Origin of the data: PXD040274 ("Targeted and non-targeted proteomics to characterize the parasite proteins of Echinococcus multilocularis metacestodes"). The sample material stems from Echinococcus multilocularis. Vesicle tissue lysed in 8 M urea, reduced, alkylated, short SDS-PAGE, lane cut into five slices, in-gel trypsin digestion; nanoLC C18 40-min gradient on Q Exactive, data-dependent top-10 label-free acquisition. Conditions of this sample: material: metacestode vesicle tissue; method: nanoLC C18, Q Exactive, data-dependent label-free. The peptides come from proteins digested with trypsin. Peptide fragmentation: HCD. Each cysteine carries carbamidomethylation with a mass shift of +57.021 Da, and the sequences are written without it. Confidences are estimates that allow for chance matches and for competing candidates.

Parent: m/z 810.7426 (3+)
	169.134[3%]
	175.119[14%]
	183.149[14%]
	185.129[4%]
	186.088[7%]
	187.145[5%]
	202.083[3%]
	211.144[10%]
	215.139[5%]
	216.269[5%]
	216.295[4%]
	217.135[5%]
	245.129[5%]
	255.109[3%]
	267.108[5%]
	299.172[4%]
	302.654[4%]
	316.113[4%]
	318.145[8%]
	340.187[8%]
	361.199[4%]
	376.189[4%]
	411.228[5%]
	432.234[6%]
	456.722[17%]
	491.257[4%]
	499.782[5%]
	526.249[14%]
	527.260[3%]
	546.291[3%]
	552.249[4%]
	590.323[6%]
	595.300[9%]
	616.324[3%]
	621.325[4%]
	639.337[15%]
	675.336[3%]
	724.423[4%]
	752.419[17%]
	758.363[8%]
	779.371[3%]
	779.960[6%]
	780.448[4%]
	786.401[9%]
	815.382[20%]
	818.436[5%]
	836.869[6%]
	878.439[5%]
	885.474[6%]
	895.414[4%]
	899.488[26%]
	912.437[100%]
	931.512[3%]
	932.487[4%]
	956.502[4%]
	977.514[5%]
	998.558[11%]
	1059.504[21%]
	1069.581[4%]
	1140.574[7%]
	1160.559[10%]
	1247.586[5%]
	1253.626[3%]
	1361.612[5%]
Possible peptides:
  LPIEADIFVANSTFPGYYAWR, probability 0.99
Mods: none
Calculated monoisotopic mass: 2429.2056 Da
Matched intensity: 71%
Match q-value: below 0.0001
Taxon: Echinococcus multilocularis
Precursor neutral mass: 2429.206 Da
Ion assignments:
	169.134[3%] <unknown>
	175.119[14%] <y1>
	183.149[14%] <a2>
	185.129[4%] <unknown>
	186.088[7%] <internal AN>
	187.145[5%] <unknown>
	202.083[3%] <internal NS>
	211.144[10%] <b2>
	215.139[5%] <unknown>
	216.269[5%] <unknown>
	216.295[4%] <unknown>
	217.135[5%] <internal FP-CO>
	245.129[5%] <internal FP>
	255.109[3%] <unknown>
	267.108[5%] <unknown>
	299.172[4%] <unknown>
	302.654[4%] <unknown>
	316.113[4%] <internal EAD>
	318.145[8%] <internal PGY>
	340.187[8%] <internal PIE>
	361.199[4%] <y2>
	376.189[4%] <internal DIF>
	411.228[5%] <unknown>
	432.234[6%] <y3>
	456.722[17%] <y7++>
	491.257[4%] <unknown>
	499.782[5%] <unknown>
	526.249[14%] <internal PIEAD>
	527.260[3%] <unknown>
	546.291[3%] <unknown>
	552.249[4%] <internal PGYYA>
	590.323[6%] <unknown>
	595.300[9%] <y4>
	616.324[3%] <unknown>
	621.325[4%] <b6-H2O>
	639.337[15%] <b6>
	675.336[3%] <unknown>
	724.423[4%] <a7>
	752.419[17%] <b7>
	758.363[8%] <y5>
	779.371[3%] <unknown>
	779.960[6%] <unknown>
	780.448[4%] <unknown>
	786.401[9%] <unknown>
	815.382[20%] <y6>
	818.436[5%] <unknown>
	836.869[6%] <unknown>
	878.439[5%] <unknown>
	885.474[6%] <unknown>
	895.414[4%] <y7-NH3>
	899.488[26%] <b8>
	912.437[100%] <y7>
	931.512[3%] <unknown>
	932.487[4%] <unknown>
	956.502[4%] <unknown>
	977.514[5%] <unknown>
	998.558[11%] <b9>
	1059.504[21%] <y8>
	1069.581[4%] <unknown>
	1140.574[7%] <unknown>
	1160.559[10%] <y9>
	1247.586[5%] <y10>
	1253.626[3%] <unknown>
	1361.612[5%] <unknown>